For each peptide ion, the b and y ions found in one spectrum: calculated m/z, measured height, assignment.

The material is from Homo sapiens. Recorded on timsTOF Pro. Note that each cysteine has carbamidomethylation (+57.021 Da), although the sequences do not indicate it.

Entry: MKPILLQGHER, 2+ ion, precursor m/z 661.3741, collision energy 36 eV
304.16 23 y2
357.20 20 b3
441.22 35 y3
470.28 24 b4
498.24 69 y4
626.30 100 y5
696.45 5 b6
739.38 54 y6
824.51 10 b7
852.47 34 y7
965.55 33 y8
1062.61 40 y9

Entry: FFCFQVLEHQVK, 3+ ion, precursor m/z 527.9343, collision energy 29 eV
246.18 75 y2
295.14 35 b2
320.67 59 y5^2+
374.24 27 y3
426.75 32 y7^2+
455.17 48 b3
490.78 27 y8^2+
511.30 68 y4
564.31 82 y9^2+
602.24 22 b4
640.34 52 y5
644.33 48 y10^2+
717.86 34 y11^2+
718.34 34 b11^2+
730.30 7 b5
753.43 46 y6
829.37 7 b6
852.49 100 y7
980.55 6 y8
1127.62 51 y9

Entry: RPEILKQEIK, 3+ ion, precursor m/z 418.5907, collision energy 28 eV
254.16 23 b2
260.20 63 y2
383.20 79 b3
496.29 100 b4
517.30 79 y4
609.37 52 b5
737.47 50 b6
758.48 54 y6

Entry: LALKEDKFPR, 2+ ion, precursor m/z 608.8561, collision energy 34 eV
426.31 52 b4
547.34 100 y4
670.38 14 b6
791.40 63 y6
919.50 12 y7
1032.58 46 y8

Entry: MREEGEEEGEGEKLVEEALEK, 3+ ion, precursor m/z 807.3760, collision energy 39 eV
276.16 11 y2
288.15 68 b2
389.24 32 y3
417.19 25 b3
460.28 54 y4
524.21 29 b9^2+
529.81 31 y9^2+
546.23 57 b4
588.73 78 b10^2+
589.32 47 y5
594.33 46 y10^2+
603.26 39 b5
622.84 18 y11^2+
681.76 49 b12^2+
715.87 31 y13^2+
718.36 100 y6
732.30 44 b6
745.81 76 b13^2+
780.39 29 y14^2+
802.35 29 b14^2+
817.43 78 y7
844.91 38 y15^2+
851.88 65 b15^2+
861.34 10 b7
916.40 43 b16^2+
930.51 43 y8
937.95 53 y17^2+
980.93 38 b17^2+
990.38 54 b8
1002.47 52 y18^2+
1016.44 88 b18^2+
1047.40 9 b9
1058.61 21 y9
1066.99 9 y19^2+
1072.99 58 b19^2+
1137.51 49 b20^2+
1176.45 50 b10
1187.65 37 y10
1362.51 50 b12
1430.74 38 y13